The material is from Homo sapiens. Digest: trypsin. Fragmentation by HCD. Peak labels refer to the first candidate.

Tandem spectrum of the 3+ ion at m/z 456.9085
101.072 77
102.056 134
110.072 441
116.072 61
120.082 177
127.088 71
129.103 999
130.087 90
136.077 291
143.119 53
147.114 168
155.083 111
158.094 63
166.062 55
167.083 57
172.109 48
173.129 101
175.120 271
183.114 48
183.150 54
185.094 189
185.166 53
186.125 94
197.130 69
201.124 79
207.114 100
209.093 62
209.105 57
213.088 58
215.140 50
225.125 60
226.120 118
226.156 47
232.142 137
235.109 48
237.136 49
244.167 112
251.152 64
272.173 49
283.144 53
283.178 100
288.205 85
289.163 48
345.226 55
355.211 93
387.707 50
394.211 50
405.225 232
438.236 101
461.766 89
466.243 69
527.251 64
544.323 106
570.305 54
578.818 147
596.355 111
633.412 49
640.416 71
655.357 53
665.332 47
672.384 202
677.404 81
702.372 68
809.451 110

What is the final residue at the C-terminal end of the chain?
That is arginine (R).

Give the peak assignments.
175.120 is y1+; 288.205 is y2+; 544.323 is y4+; 672.384 is y5+; 405.225 is y6++; 461.766 is y7++; 578.818 is y9++; 213.088 is b2+; 158.094 is y1-NH3+; 655.357 is y5-NH3+; 570.305 is y9-NH3++; 185.094 is a2+; 101.072 is immonium Q; 110.072 is immonium H; 120.082 is immonium F

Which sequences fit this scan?
DPSFLHQQQLR (confidence 99%)

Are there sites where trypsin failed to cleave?
It has none.

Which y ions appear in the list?
y1, y2, y4, y5, y6, y7 and y9.

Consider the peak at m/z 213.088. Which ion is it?
m/z 213.088 is labelled b2+, which refers to the first 2 residues (DP), charge 1+.